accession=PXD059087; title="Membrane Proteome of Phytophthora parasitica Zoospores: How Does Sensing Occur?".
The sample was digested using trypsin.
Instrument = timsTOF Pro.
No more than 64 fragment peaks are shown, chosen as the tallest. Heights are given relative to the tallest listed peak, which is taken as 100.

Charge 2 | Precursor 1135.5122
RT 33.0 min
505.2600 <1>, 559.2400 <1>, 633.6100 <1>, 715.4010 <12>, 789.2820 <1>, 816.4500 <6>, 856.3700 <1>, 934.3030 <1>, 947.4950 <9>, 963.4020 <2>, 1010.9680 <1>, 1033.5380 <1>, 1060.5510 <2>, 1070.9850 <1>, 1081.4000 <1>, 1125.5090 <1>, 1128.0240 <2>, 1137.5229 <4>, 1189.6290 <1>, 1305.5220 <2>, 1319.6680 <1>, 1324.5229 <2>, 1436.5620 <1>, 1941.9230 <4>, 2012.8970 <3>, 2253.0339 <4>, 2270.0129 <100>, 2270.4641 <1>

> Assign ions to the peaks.
505.26: y5; 715.40: y7; 816.45: y8; 947.50: y9; 1060.55: y10; 1189.63: y11; 2012.90: y18; 1070.99: y19^2+; 559.24: b5; 789.28: b7; 1081.40: b9; 1305.52: b11-18; 1436.56: b12-18; 2270.01: precursor

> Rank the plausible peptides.
1. EQEATDDYEEIMTPLTAGEK, 99%

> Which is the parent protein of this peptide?
Proteasome subunit beta type-1 (AM587_10009291, W2MD44), residues 301 to 320.

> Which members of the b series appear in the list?
b5, b7 and b9.

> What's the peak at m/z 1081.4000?
At m/z 1081.4000 the ion is b9, which denotes the first 9 residues (EQEATDDYE), charge 1+.